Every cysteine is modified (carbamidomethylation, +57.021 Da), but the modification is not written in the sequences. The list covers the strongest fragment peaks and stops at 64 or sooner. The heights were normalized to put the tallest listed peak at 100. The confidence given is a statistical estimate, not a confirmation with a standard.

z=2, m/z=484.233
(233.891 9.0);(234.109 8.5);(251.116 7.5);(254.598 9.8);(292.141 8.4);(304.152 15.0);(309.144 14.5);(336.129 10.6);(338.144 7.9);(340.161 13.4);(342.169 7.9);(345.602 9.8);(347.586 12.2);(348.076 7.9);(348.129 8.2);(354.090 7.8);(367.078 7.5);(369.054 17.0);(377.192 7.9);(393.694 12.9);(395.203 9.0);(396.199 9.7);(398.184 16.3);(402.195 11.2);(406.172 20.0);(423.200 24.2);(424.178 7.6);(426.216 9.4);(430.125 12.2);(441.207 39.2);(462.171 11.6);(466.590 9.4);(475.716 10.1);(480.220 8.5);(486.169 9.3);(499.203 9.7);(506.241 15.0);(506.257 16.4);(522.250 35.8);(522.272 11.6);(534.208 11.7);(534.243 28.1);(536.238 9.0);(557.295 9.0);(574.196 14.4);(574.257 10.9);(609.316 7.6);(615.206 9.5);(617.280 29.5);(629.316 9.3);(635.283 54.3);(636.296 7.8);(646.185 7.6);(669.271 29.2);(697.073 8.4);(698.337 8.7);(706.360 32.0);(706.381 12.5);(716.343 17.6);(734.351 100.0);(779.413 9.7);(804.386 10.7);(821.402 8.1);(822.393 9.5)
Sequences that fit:
- GHPNQTVSQ, 95%
Molecular formula: C39H62N14O15 | Calculated monoisotopic mass: 966.4519 Da | Share of listed intensity explained: 39% | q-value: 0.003 | Protein match: Transcriptional regulator xylR (xylR, A0A0H3CCI6) | Position in protein: 198-206 | Organism: Caulobacter vibrioides | Precursor neutral mass: 966.451 Da | Specificity: one end was not made by the enzyme
Fragment annotation:
y_2 +SQ	234.109
b_3 +GHP	292.141
b_5 +NQ	534.243
b_6 +T	635.283
b_7 +V	734.351
b_8 +S	821.402
b_6-H2O	617.280
b_6-H2O 2+	309.144
b_7-H2O	716.343
b_8-H2O 2+	402.195
a_7	706.360
precursor-NH3 2+	475.716
int PNQ	340.161
int PNQT	441.207

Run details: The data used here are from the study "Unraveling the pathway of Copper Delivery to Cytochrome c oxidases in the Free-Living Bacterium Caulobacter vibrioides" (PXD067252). Taxon: Caulobacter vibrioides NA1000. For digestion, trypsin was used. Instrument | timsTOF Pro.